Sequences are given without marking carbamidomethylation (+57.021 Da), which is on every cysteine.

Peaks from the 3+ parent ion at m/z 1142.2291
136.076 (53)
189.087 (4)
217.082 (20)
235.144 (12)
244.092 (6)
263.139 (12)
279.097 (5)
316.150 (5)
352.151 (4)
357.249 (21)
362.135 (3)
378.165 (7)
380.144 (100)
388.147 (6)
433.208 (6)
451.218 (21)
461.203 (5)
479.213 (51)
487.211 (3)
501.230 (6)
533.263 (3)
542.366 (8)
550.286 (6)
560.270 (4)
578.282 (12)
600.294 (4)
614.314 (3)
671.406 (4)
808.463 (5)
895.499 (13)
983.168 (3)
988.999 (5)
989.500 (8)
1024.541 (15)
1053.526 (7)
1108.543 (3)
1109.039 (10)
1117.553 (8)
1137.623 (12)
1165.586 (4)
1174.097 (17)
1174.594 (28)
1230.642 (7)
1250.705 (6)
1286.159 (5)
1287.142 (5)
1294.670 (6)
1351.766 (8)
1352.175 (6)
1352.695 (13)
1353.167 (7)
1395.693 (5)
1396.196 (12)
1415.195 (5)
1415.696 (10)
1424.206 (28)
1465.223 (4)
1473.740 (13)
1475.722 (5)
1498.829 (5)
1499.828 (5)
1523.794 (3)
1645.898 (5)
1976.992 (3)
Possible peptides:
  TDYVVGSDQILQESEDFFTLIESHEGKPLK 99%
Mods: none
Elemental formula: C153H234N36O53
Mass error: -2.0 ppm
Bonds covered: 23 of 29
Precursor neutral mass: 3423.665 Da
Residues the ladder does not order: T1-D2, S14-D16, G26-K27, P28-K30
Matched peaks: 380.144: b3, 136.076: immonium Y, 479.213: b4, 1424.206: y25++, 1174.594: y20++ isotope, 357.249: y3, 451.218: a4, 217.082: b2, 1174.097: y20++, 1024.541: y9, 1473.740: y26++, 895.499: y8, 578.282: b5, 1396.196: y24++ isotope, 235.144: internal YV-CO, 263.139: internal YV, 1137.623: y10, 1415.696: y25-NH3++, 1109.039: y19-NH3++, 1117.553: y19++, 542.366: y5, 1351.766: y12, 989.500: y17++ isotope, 1053.526: y18++, 378.165: internal DYV, 1230.642: y21++, 1250.705: y11, 550.286: a5, 388.147: internal GSDQ, 244.092: internal DQ, 1352.175: y23++, 1294.670: y22++, 988.999: y17++, 461.203: b4-H2O, 808.463: y7, 1415.195: y25-H2O++, 1499.828: y13 isotope, 1498.829: y13, 1645.898: y14, 1395.693: y24++, 279.097: internal DY, 1286.159: y22-NH3++, 671.406: y6, 1465.223: y26-NH3++, 560.270: b5-H2O, 189.087: a2, 352.151: a3, 1165.586: y20-NH3++, 362.135: b3-H2O, 1976.992: y17, 1108.543: y19-H2O++

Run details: Organism of origin: Homo sapiens. The method of fragmentation was HCD.